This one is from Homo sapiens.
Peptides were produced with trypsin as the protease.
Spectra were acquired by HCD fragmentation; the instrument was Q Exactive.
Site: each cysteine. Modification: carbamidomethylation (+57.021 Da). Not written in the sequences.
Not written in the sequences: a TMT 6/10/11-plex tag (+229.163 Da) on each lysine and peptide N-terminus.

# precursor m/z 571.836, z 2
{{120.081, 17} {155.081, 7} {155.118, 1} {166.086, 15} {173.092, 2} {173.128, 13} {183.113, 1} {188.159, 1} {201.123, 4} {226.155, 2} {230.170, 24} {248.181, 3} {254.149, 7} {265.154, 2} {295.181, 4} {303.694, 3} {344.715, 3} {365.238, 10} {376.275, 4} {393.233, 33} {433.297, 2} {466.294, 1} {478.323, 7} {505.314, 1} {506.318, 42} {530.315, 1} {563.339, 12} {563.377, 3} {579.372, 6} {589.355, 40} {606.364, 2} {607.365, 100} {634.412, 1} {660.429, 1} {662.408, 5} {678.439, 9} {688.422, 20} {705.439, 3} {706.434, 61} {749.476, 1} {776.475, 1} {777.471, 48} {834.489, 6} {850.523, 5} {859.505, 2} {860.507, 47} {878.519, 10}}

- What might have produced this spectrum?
  - YLTVATVF	near certain

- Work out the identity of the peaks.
  F immonium 120.081, internal-AT-H2O 155.081, y1 166.086, internal-AT 173.092, internal-TV-CO 173.128, internal-TV-H2O 183.113, internal-TV 201.123, cleaved tag 230.170, y2 265.154, a1 365.238, b1 393.233, a2 478.323, b2 506.318, a3 579.372, b3-H2O 589.355, b3 607.365, a4 678.439, b4-H2O 688.422, b4 706.434, a5 749.476, b5 777.471, a6 850.523, b6-H2O 860.507, b6 878.519

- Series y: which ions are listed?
  y1 and y2.

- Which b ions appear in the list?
  b1, b2, b3, b4, b5 and b6.

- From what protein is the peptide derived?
  Tubulin beta-3 chain (TUBB3, Q13509), residues 310 to 317; it is shared, with other genes numbering 1.

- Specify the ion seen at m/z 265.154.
  You are looking at y2 at m/z 265.154, which corresponds to the last 2 residues (VF), charge 1+.